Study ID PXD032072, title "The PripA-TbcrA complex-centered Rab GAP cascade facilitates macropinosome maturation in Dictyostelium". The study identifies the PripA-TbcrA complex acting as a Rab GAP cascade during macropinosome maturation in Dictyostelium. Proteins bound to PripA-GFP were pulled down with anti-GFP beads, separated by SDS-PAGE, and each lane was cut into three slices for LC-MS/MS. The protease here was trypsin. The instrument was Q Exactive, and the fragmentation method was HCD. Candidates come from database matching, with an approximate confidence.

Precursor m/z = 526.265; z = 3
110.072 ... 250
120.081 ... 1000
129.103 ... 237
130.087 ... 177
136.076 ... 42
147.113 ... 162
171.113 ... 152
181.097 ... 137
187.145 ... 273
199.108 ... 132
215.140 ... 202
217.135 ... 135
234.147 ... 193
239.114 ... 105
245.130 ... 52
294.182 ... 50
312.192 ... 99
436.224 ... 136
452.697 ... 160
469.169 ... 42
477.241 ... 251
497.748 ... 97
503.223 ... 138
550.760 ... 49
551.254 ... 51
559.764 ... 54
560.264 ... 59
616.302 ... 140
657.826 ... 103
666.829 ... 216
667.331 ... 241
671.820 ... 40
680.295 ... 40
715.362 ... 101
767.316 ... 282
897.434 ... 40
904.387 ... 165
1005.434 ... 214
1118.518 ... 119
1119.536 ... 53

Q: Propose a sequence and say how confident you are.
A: FPTLLTHSEDMASK
Confidence: 0.99
Not ruled out: -

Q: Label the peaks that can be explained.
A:
m/z 147.11: y1
m/z 234.15: y2
m/z 436.22: y4
m/z 551.25: y5
m/z 680.30: y6
m/z 904.39: y8
m/z 452.70: y8²⁺
m/z 1005.43: y9
m/z 503.22: y9²⁺
m/z 1118.52: y10
m/z 559.76: y10²⁺
m/z 616.30: y11²⁺
m/z 666.83: y12²⁺
m/z 715.36: y13²⁺
m/z 477.24: y13³⁺
m/z 245.13: b2
m/z 129.10: y1-H2O
m/z 130.09: y1-NH3
m/z 550.76: y10-H2O²⁺
m/z 657.83: y12-H2O²⁺
m/z 217.14: a2
m/z 171.11: internal PT-CO
m/z 181.10: internal PT-H2O
m/z 187.15: internal TL-CO
m/z 199.11: internal PT
m/z 215.14: internal TL
m/z 239.11: internal TH
m/z 294.18: internal PTL-H2O
m/z 312.19: internal PTL
m/z 469.17: internal HSED
m/z 110.07: immonium H
m/z 120.08: immonium F
m/z 560.26: y10²⁺ M+1
m/z 667.33: y12²⁺ M+1